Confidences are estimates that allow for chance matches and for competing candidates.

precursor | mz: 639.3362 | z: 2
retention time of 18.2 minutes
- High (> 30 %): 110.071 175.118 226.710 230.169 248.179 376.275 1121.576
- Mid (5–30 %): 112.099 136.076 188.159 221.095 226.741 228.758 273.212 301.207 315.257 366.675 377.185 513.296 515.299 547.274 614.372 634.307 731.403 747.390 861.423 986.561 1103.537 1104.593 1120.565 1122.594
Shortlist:
1. [TMT6plex]-AMDSINLER, probability 0.99
PTMs: a TMT 6/10/11-plex tag on the N-terminus; Formula: C50[13C]4H93N14[15N]O18S; Calculated mass: 1276.6648 Da; Mass error: -5.5 ppm; Matched intensity: 33%; Order not shown by the fragments: M2-D3, N6-E8
Interpreted peaks: y1 at 175.118 | whole tag at 230.169 | a1 at 273.212 | b1 at 301.207 | b3 at 547.274 | b4 at 634.307 | y6 at 731.403 | b5 at 747.390

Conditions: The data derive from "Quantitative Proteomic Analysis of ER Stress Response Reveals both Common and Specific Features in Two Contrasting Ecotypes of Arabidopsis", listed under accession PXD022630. organism=Arabidopsis thaliana. Recorded for this sample: material: whole seedlings. Peptides were produced with trypsin as the protease. Instrument = Q Exactive; fragmentation = HCD.